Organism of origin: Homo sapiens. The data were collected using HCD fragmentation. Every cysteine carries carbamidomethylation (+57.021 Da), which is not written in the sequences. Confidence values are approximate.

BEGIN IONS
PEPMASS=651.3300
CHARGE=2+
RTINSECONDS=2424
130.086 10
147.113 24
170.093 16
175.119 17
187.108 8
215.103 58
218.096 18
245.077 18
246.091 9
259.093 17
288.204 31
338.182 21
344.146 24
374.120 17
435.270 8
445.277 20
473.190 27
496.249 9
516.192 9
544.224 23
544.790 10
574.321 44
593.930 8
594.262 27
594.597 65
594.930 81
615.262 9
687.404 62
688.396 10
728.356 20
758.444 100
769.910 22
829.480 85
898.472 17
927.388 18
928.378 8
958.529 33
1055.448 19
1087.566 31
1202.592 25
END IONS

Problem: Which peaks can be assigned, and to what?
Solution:
y1-NH3+: 130.086
y1+: 147.113
a2+: 187.108
b2+: 215.103
internal-DE: 245.077
internal-EE: 259.093
b3+: 344.146
internal-DEE: 374.120
y4+: 445.277
b4+: 473.190
b5+: 544.224
y5+: 574.321
b6+: 615.262
y6+: 687.404
b7+: 728.356
y7+: 758.444
y8+: 829.480
y9+: 958.529
y10+: 1087.566
y11+: 1202.592

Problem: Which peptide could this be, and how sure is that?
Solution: VDEEAALEQAVK (probable)

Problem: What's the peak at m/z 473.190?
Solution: Ion b4+ is the peak at m/z 473.190: the first 4 residues (VDEE), charge 1+.

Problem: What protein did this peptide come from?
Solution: Calcineurin-binding protein cabin-1 (CABIN1, Q9Y6J0), residues 1895 to 1906.

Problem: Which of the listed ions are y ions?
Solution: y1, y4, y5, y6, y7, y8, y9, y10 and y11.

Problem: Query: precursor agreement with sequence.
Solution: The m/z should be 651.3328 in theory, so the error is -4.3 ppm.